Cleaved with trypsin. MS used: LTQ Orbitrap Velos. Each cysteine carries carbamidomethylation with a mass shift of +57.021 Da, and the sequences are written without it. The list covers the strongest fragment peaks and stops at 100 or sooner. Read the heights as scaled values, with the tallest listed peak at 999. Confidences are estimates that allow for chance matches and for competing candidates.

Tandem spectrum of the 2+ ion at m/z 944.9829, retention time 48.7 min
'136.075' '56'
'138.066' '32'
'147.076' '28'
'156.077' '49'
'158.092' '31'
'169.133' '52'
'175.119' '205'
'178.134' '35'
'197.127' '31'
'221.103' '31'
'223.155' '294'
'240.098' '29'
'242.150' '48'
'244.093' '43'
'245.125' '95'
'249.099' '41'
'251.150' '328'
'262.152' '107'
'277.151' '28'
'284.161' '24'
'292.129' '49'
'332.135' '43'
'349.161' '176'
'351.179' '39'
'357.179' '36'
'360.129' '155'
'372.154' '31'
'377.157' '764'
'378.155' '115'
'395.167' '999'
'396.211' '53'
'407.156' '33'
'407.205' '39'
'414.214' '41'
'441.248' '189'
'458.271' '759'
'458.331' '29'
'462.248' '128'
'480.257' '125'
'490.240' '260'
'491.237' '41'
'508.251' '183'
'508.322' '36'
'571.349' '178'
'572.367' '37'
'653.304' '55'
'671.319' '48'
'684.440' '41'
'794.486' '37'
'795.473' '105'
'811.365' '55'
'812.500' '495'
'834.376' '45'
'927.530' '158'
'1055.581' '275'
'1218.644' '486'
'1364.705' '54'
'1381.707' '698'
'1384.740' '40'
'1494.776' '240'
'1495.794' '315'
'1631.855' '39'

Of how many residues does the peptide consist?
Residue count: 15.

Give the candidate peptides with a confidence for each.
EQHLYYQDQLLPVSR
Probability correct: 99%
Other contenders: none

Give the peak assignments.
136.075 is immonium Y | 158.092 is y(1)-17 | 169.133 is PV-28 internal | 175.119 is y(1) | 197.127 is PV internal | 223.155 is HL-28 internal | 240.098 is b(2)-18 | 242.150 is QL internal | 244.093 is QD internal | 245.125 is y(2)-17 | 251.150 is HL internal | 262.152 is y(2) | 284.161 is PVS internal | 292.129 is YQ internal | 357.179 is DQL internal | 372.154 is QDQ internal | 377.157 is b(3)-18 | 395.167 is b(3) | 407.156 is YQD internal | 414.214 is HLY internal | 441.248 is y(4)-17 | 458.271 is y(4) | 480.257 is a(4) | 490.240 is b(4)-18 | 508.251 is b(4) | 571.349 is y(5) | 653.304 is b(5)-18 | 671.319 is b(5) | 684.440 is y(6) | 794.486 is y(7)-18 | 795.473 is y(7)-17 | 812.500 is y(7) | 834.376 is b(6) | 927.530 is y(8) | 1055.581 is y(9) | 1218.644 is y(10) | 1381.707 is y(11) | 1494.776 is y(12) | 1631.855 is y(13)